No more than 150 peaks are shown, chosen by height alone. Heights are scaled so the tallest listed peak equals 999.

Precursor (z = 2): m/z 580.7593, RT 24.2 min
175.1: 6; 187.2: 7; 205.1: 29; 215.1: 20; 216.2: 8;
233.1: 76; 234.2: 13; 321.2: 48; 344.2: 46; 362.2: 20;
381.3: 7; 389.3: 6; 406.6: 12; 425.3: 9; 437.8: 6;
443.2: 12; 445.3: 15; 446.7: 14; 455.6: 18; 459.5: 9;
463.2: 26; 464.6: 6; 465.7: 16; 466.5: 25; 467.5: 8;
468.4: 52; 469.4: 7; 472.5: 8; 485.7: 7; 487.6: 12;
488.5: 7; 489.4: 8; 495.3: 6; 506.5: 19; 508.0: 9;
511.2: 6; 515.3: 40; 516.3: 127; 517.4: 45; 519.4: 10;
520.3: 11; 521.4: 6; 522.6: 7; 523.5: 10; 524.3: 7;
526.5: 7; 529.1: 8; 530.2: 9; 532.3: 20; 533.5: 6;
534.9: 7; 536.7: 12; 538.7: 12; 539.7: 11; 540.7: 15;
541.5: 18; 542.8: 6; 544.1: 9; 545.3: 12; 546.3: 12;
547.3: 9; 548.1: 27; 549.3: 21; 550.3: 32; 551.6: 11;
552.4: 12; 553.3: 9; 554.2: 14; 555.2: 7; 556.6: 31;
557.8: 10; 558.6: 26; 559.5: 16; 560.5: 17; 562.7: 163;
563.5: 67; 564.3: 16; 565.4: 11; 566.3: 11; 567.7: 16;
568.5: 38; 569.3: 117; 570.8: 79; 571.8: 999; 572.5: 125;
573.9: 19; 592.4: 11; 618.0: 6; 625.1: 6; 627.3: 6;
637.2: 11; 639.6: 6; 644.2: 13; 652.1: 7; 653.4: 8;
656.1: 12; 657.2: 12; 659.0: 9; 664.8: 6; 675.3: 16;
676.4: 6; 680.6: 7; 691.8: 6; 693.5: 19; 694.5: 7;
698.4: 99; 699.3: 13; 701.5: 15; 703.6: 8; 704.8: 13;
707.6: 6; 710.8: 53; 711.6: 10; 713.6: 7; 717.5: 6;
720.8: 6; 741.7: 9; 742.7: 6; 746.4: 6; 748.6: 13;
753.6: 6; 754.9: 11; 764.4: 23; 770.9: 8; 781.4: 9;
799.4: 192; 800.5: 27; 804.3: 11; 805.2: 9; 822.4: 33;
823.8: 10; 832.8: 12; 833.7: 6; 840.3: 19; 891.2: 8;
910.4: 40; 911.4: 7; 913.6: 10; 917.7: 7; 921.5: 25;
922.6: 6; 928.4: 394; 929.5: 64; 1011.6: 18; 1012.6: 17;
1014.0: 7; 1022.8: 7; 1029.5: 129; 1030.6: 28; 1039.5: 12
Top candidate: MTETETFSSK (very high)
Molecular formula: C48H77N11O20S | Calculated monoisotopic mass: 1159.5067 Da | Precursor error: -2.3 ppm | Matched intensity: 58% | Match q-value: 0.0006 | Observed mass: 1159.504 Da
Matched peaks: a2 at 205.1 | b2 at 233.1 | y3 at 321.2 | b3-H2O at 344.2 | b3 at 362.2 | b4 at 463.2 | y4 at 468.4 | y4 M+1 at 469.4 | y9^2 at 515.3 | y5 at 569.3 | p-H2O^2 at 571.8 | p-NH3^2 at 572.5 | y6 at 698.4 | y6 M+1 at 699.3 | y7 at 799.4 | y7 M+1 at 800.5 | b7-H2O at 822.4 | y8-H2O at 910.4 | y8-H2O M+1 at 911.4 | y8 at 928.4 | y8 M+1 at 929.5 | y9 at 1029.5 | y9 M+1 at 1030.6

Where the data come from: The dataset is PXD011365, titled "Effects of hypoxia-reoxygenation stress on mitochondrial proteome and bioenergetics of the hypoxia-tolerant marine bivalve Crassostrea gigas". Sample from Magallana gigas. The protein sample was treated with trypsin for digestion. Fragmentation technique: CID. Fragment m/z values are accurate only to about 0.5.